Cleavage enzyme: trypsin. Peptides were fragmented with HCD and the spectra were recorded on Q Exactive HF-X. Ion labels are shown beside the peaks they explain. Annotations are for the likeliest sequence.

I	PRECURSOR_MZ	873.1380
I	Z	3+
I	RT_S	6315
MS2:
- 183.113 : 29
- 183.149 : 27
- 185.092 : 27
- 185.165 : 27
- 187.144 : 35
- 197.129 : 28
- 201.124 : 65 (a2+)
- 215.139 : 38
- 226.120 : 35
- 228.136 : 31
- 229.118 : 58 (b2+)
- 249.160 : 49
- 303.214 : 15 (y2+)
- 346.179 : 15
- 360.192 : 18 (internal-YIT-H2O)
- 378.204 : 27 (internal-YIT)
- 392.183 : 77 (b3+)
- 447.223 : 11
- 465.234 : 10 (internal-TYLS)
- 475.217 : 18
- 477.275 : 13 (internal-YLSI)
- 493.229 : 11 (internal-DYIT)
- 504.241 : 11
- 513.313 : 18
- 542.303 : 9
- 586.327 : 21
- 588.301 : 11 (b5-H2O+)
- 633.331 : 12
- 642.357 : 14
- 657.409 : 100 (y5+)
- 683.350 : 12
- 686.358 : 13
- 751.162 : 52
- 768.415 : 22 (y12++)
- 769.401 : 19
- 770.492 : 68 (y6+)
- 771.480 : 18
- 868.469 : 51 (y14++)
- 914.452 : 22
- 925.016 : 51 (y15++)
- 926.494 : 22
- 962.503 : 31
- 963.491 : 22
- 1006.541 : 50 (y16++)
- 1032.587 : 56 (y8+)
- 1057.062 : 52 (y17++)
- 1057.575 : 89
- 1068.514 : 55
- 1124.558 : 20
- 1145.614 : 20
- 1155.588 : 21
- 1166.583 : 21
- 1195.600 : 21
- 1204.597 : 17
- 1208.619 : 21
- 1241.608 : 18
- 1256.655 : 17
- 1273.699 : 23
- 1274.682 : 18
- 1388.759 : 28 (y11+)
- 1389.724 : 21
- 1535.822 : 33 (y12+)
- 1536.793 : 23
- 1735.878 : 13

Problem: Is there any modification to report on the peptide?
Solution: No.

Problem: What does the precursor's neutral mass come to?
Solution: 2616.392 Da = 3 × (m/z − 1.00728).

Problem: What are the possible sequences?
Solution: LDYITYLSIFDQLFDIPKERK (high, 99%)

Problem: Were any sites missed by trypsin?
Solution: 2 altogether: after K18 and R20.

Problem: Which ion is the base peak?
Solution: The ion at m/z 657.409 is y5+, corresponding to the last 5 residues (PKERK), charge 1+.